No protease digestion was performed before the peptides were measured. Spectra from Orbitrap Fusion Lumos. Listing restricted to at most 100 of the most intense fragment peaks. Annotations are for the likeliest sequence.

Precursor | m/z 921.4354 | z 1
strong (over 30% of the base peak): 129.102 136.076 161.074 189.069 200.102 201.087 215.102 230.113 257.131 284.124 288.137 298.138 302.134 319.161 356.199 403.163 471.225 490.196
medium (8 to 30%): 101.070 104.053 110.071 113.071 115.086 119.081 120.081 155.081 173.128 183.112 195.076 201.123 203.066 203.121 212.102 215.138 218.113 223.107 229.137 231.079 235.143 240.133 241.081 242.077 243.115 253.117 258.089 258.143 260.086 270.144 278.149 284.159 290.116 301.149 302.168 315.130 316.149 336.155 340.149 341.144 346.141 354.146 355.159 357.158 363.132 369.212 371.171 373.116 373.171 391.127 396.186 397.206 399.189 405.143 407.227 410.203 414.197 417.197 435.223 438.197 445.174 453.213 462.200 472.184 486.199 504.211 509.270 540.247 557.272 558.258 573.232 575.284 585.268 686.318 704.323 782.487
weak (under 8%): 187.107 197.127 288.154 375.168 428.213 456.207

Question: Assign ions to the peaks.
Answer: 218.113 -> y2 +QA | 319.161 -> y3 +T | 189.069 -> b2 +GM | 288.137 -> b3 +V | 403.163 -> b4 +D | 490.196 -> b5 +S | 704.323 -> b7 +IT | 200.102 -> y2-H2O | 301.149 -> y3-H2O | 472.184 -> b5-H2O | 585.268 -> b6-H2O | 686.318 -> b7-H2O | 161.074 -> a2 | 375.168 -> a4 | 462.200 -> a5 | 101.070 -> Imm-Q | 104.053 -> Imm-M

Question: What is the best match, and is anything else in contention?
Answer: GMVDSITQA
Reliability: almost certain
Not ruled out: none close

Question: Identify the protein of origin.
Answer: Talin-1 (TLN1, Q9Y490, Homo sapiens), residues 1826 to 1834.

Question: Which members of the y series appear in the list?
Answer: y2 and y3.

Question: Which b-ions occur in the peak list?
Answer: b2, b3, b4, b5 and b7.

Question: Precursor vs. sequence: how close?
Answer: A theoretical m/z of 921.4346 puts the error at +0.9 ppm.